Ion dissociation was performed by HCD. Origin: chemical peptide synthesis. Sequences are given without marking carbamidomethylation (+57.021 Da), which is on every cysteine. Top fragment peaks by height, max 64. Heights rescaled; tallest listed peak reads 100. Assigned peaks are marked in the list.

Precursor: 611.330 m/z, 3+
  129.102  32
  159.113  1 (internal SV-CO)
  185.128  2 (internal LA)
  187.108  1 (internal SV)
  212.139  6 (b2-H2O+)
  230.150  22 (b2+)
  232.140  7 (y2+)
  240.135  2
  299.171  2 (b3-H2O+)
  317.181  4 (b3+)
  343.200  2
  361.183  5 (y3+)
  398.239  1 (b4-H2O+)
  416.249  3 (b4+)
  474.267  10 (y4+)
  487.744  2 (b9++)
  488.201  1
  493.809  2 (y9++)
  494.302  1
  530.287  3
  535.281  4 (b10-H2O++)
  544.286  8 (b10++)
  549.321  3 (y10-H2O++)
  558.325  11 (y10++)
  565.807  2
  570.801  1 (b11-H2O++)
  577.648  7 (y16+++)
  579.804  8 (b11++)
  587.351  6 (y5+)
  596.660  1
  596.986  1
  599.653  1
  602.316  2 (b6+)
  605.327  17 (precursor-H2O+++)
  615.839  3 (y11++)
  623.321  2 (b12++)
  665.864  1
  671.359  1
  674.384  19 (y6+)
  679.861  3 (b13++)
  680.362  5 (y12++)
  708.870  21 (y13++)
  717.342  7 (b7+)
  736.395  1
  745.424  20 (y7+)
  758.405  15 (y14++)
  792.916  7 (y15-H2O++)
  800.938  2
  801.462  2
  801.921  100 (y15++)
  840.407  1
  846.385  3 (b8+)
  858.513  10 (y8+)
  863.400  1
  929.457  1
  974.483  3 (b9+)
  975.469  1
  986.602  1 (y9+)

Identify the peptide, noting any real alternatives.
TKSVGEDEKLASLLEGR, probability 99%